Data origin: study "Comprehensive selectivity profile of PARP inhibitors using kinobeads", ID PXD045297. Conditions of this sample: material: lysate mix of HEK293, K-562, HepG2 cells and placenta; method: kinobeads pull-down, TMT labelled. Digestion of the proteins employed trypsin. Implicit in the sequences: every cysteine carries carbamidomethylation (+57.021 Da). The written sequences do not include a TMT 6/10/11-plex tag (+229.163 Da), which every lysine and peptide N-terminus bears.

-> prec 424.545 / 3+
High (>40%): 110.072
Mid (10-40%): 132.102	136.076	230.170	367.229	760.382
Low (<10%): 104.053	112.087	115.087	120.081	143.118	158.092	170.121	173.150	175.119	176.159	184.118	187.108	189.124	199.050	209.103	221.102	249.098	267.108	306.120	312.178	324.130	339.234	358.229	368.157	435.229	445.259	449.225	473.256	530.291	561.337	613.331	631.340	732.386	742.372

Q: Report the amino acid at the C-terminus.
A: Leucine or isoleucine (L/I).

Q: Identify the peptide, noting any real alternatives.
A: HYTEHADGL, probability 99%

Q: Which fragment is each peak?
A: [(110.072, "H immonium"), (132.102, "y1+"), (136.076, "Y immonium"), (184.118, "b1++"), (189.124, "y2+"), (209.103, "internal HA"), (230.170, "intact tag"), (249.098, "internal EH-H2O"), (267.108, "internal EH"), (324.130, "internal HAD"), (339.234, "a1+"), (367.229, "b1+"), (368.157, "internal TEH"), (449.225, "b5++"), (530.291, "b2+"), (613.331, "b3-H2O+"), (631.340, "b3+"), (732.386, "a4+"), (742.372, "b4-H2O+"), (760.382, "b4+")]